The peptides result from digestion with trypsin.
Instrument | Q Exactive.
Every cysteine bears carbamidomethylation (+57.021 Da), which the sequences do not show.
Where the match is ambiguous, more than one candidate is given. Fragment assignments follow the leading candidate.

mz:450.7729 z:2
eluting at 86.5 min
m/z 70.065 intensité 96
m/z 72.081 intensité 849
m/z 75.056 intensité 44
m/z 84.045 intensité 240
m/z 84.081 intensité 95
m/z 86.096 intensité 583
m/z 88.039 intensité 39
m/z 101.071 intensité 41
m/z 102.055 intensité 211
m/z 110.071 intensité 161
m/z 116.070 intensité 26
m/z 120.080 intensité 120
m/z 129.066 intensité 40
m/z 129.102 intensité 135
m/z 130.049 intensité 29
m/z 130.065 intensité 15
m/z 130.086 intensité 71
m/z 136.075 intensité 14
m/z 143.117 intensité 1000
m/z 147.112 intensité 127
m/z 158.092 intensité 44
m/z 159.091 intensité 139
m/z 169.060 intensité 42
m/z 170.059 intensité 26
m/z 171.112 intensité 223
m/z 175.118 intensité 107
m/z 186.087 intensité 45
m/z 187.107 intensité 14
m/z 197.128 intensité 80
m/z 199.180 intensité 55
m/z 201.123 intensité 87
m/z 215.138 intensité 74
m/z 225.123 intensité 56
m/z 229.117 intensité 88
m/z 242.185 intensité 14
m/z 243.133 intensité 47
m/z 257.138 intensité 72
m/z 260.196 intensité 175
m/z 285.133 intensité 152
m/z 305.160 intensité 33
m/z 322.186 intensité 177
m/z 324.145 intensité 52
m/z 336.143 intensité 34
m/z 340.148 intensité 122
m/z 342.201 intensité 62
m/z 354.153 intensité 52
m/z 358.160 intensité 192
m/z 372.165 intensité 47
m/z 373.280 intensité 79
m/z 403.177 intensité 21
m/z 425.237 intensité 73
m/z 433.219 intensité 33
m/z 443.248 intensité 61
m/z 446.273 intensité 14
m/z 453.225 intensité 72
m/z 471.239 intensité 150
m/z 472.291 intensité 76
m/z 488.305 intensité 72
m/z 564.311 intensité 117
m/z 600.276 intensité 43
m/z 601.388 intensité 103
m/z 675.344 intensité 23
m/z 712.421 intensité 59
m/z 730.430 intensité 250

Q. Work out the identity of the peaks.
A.
143.117: a2
72.081: imm V
86.096: imm L/I
730.430: y6
84.045: imm E-H2O
171.112: b2
102.055: imm E
358.160: ELD internal
260.196: y2
471.239: ELDI internal
129.102: y1-H2O
147.112: y1
340.148: ELD-H2O internal
601.388: y5
84.081: imm K-NH3
229.117: VE internal
201.123: VE-CO internal
373.280: y3
215.138: EL-CO internal
488.305: y4
130.086: y1-NH3
342.201: VEL internal
712.421: y6-H2O
225.123: EL-H2O internal
243.133: EL internal
88.039: imm D
242.185: y2-H2O

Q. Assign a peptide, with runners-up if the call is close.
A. {"AVELDILK": "confident, 99%"}